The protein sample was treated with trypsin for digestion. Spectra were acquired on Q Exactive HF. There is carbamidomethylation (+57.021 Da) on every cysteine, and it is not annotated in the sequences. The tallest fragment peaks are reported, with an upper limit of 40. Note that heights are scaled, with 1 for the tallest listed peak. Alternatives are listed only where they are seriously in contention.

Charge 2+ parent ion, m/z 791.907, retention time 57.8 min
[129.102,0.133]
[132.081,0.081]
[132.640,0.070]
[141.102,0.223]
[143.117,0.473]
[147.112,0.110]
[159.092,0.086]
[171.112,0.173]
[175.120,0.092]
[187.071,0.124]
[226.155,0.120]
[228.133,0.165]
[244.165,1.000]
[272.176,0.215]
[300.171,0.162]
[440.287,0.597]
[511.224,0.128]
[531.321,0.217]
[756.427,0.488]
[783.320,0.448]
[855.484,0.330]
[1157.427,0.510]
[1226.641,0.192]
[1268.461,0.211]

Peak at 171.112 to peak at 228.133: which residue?
Subtraction gives 57.021, which matches the residue mass of glycine (G) (57.021).

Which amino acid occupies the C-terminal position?
K, lysine.

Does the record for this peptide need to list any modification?
None.

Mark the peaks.
y1 147.11 | y2 244.17 | y4 440.29 | y7 756.43 | y8 855.48 | y12 1226.64 | b2 171.11 | b3 228.13 | y1-H2O 129.10 | y2-H2O 226.16 | b6-NH3 511.22 | a2 143.12 | int. GE 187.07

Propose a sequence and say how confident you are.
AVGEGNEAVNTTPVPK [very high, 99%]

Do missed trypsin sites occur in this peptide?
Missed sites: 0.